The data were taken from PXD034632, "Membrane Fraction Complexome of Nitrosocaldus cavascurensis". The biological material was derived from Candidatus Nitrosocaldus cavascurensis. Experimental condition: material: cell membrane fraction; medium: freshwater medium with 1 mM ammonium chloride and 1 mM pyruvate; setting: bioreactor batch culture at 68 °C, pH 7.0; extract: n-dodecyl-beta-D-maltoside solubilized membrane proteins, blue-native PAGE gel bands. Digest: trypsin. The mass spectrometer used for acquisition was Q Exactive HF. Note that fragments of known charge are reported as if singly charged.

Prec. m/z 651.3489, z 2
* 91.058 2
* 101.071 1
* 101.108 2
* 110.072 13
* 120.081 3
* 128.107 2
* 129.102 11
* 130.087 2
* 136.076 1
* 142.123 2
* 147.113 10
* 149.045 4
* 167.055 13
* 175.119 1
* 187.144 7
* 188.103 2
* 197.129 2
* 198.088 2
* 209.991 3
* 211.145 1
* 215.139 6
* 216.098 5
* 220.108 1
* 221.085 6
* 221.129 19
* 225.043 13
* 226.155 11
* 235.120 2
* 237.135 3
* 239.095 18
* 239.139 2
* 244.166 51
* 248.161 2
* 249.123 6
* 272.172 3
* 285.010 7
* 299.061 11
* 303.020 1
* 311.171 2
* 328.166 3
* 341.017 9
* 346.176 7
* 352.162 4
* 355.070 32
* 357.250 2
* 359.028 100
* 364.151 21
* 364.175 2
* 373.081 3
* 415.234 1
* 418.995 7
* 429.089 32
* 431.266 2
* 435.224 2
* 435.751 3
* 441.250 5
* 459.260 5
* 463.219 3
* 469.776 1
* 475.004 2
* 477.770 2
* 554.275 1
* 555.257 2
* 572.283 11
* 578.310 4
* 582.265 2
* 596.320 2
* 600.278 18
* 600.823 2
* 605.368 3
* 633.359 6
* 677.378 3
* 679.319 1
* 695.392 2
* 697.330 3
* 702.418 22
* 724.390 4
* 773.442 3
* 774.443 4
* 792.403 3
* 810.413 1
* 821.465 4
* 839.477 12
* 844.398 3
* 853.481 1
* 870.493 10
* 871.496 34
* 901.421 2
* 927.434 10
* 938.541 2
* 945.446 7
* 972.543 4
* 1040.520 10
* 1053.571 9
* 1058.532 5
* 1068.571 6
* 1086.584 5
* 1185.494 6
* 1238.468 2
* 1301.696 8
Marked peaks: 101.108 is imm(K); 110.072 is imm(H); 120.081 is imm(F); 129.102 is y1-H2O; 130.087 is y1-NH3; 147.113 is y1; 221.129 is a2; 226.155 is y2-H2O; 244.166 is y2; 249.123 is b2; 328.166 is int. PFT-H2O; 346.176 is int. PFT; 352.162 is int. DVH; 357.250 is y3; 364.151 is b3; 435.224 is a4; 459.260 is int. PFTI; 463.219 is b4; 469.776 is y8++; 572.283 is a5; 582.265 is b5-H2O; 600.278 is b5; 600.823 is y10++; 605.368 is y5; 679.319 is b6-H2O; 697.330 is b6; 702.418 is y6; 821.465 is y7-H2O; 839.477 is y7; 844.398 is b7; 927.434 is b8-H2O; 938.541 is y8; 945.446 is b8; 1040.520 is b9-H2O; 1053.571 is y9; 1058.532 is b9; 1301.696 is prec
Best candidate: TFDVHPFTIPK [near certain]
Elemental formula: C63H92N14O16
Calculated monoisotopic mass: 1300.6816 Da
Error: +1.3 ppm
Share of listed intensity explained: 42%
Bonds covered: 10 of 10
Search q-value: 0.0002
From protein: A-type ATP synthase subunit I (NCAV_0070, A0A2K5ANQ4)
Position in protein: 209-219
Observed mass: 1300.683 Da